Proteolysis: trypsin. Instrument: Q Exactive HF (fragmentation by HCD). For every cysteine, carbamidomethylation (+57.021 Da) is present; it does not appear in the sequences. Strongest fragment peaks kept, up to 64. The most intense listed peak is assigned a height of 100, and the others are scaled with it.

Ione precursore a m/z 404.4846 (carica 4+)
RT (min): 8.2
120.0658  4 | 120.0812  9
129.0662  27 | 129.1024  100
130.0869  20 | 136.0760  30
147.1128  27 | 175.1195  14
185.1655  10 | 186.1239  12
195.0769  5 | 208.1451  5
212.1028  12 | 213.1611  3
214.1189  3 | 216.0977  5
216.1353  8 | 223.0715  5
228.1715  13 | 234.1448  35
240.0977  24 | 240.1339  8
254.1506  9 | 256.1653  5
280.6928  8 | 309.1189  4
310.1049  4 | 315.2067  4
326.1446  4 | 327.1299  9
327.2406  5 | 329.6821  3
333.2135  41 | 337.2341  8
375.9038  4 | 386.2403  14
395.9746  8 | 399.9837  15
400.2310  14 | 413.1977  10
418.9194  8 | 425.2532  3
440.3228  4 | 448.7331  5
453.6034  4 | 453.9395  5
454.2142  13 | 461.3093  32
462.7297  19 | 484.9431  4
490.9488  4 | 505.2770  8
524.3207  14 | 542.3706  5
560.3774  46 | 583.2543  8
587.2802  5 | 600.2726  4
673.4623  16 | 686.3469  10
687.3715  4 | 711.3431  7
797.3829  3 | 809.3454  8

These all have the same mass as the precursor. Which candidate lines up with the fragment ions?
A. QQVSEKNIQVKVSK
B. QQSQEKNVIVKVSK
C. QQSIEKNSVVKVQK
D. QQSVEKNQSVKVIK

Option B: QQSQEKNVIVKVSK. Matched b and y ions per candidate: 7 for A, 9 for B, 2 for C and 4 for D.

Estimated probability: 99%
Matched peaks:
147.1128  y1
234.1448  y2
333.2135  y3
461.3093  y4
560.3774  y5
280.6928  y5^2+
673.4623  y6
337.2341  y6^2+
453.6034  y12^3+
129.1024  y1-H2O
130.0869  y1-NH3
216.1353  y2-H2O
315.2067  y3-H2O
542.3706  y5-H2O
240.0977  b2-NH3
326.1446  b3-H2O
327.1299  b3-NH3
711.3431  b6-H2O
413.1977  b7-H2O^2+
462.7297  b8-H2O^2+
399.9837  parent-H2O^4+
400.2310  parent-NH3^4+
185.1655  int. VI-CO
186.1239  int. NV-CO
213.1611  int. VI
214.1189  int. NV
216.0977  int. QS
228.1715  int. VK
327.2406  int. VKV
440.3228  int. VIVK
453.9395  y12^3+ iso1